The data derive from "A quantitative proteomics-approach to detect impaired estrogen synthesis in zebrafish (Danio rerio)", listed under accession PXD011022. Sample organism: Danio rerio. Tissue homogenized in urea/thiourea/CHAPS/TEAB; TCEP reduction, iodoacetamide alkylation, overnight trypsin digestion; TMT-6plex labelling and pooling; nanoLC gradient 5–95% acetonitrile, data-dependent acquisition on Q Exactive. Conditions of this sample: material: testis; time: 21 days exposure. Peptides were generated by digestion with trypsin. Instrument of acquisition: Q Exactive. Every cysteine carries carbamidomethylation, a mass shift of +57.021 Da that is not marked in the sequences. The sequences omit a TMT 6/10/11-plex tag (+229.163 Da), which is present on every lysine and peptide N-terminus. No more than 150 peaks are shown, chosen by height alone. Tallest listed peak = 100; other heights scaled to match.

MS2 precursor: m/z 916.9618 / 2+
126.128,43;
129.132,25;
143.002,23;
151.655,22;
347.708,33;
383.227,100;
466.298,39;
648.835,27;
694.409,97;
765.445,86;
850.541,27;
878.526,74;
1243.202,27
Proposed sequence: VHLDAITSDDAGNIY
Probability correct: 90%
Other possibilities: none in contention
PTMs: only the fixed ones
Error: -3.5 ppm
Intensity explained: 63%
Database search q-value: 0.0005
Protein: Hemopexin (hpx, Q6PHG2)
Organism: Danio rerio
Specificity: one end was not made by the enzyme
Order taken from the database: V1-H2, L3-D4, T7-D10, A11-Y15
Fragment assignments: 694.409 b4, 765.445 b5, 878.526 b6, 126.128 tag reporter, 466.298 b2, 648.835 b10(2+), 129.132 tag reporter